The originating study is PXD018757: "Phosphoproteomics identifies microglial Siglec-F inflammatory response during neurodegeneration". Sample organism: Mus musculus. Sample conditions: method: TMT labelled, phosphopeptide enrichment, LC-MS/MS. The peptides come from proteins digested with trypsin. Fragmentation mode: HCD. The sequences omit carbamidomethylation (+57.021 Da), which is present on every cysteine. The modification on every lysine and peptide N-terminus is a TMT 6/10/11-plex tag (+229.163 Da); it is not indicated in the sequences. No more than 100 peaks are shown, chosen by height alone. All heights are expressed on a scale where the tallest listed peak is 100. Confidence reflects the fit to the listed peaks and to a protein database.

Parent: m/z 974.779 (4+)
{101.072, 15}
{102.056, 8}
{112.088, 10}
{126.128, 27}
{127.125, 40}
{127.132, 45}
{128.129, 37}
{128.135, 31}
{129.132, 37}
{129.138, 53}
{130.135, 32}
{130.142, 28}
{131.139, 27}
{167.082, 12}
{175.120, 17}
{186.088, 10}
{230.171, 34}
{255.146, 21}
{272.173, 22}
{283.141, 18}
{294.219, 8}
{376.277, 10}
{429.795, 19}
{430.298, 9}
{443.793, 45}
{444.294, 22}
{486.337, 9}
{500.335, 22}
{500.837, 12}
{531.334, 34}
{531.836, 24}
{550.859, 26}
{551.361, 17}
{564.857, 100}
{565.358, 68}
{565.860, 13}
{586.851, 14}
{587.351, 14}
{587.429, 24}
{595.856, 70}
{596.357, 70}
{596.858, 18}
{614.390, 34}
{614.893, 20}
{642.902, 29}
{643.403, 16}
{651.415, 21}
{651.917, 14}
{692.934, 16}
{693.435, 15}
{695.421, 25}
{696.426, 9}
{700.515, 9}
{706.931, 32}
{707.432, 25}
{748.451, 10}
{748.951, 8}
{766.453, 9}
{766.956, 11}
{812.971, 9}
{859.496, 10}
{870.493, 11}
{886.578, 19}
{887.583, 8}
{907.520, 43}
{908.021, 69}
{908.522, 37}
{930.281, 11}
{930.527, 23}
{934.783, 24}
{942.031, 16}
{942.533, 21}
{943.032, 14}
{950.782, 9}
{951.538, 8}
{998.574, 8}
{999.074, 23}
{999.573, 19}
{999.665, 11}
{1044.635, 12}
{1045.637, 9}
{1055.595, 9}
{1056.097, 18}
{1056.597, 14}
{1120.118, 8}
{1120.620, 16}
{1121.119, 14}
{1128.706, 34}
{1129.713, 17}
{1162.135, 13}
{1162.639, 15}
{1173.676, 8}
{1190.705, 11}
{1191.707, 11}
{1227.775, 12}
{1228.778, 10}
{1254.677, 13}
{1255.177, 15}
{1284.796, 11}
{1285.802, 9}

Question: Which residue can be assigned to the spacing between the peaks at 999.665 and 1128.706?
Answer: It works out to 129.041, which fits glutamate (E) (residue mass 129.043).

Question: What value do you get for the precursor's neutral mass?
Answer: Using (m/z − 1.00728) × 4, the mass is 3895.087 Da.

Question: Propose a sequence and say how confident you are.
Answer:
1. KIGELEVGQM(ox)ENIS(ph)PGQIIDEPIRPVNIPR 0.98

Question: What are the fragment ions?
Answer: 101.072 (immonium Q), 102.056 (immonium E), 112.088 (immonium R-NH3), 126.128 (reporter), 127.125 (reporter), 127.132 (reporter), 128.129 (reporter), 128.135 (reporter), 129.132 (reporter), 129.138 (reporter), 130.135 (reporter), 130.142 (reporter), 131.139 (reporter), 175.120 (y1), 186.088 (int. GQ), 230.171 (whole tag), 255.146 (y2-NH3), 272.173 (y2), 283.141 (int. PGQ), 294.219 (b1^2+), 443.793 (b4^2+), 444.294 (b4^2+ 13C), 500.335 (b5^2+), 500.837 (b5^2+ 13C), 531.334 (y9^2+), 531.836 (y9^2+ 13C), 564.857 (b6^2+), 565.358 (b6^2+ 13C), 565.860 (b6^2+ 13C2), 586.851 (y10-H2O^2+), 587.351 (y10-H2O^2+ 13C), 587.429 (b1), 595.856 (y10^2+), 596.357 (y10^2+ 13C), 596.858 (y10^2+ 13C2), 614.390 (b7^2+), 614.893 (b7^2+ 13C), 642.902 (b8^2+), 643.403 (b8^2+ 13C), 695.421 (y6), 696.426 (y6 13C), 700.515 (b2), 706.931 (b9^2+), 707.432 (b9^2+ 13C), 766.453 (y13^2+), 766.956 (y13^2+ 13C), 886.578 (b4), 887.583 (b4 13C), 907.520 (y16^2+), 908.021 (y16^2+ 13C), 908.522 (y16^2+ 13C2), 942.031 (y17-H3PO4^2+), 942.533 (y17-H3PO4^2+ 13C), 943.032 (y17-H3PO4^2+ 13C2), 998.574 (y18-H3PO4^2+), 999.665 (b5), 1044.635 (y9-NH3), 1045.637 (y9-NH3 13C), 1055.595 (y19-H3PO4^2+), 1056.097 (y19-H3PO4^2+ 13C), 1056.597 (y19-H3PO4^2+ 13C2), 1120.118 (y20-H3PO4^2+), 1120.620 (y20-H3PO4^2+ 13C), 1121.119 (y20-H3PO4^2+ 13C2), 1128.706 (b6), 1129.713 (b6 13C), 1173.676 (y10-NH3), 1190.705 (y10), 1191.707 (y10 13C), 1227.775 (b7), 1228.778 (b7 13C), 1284.796 (b8), 1285.802 (b8 13C)

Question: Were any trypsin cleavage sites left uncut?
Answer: After K1; 1 in total.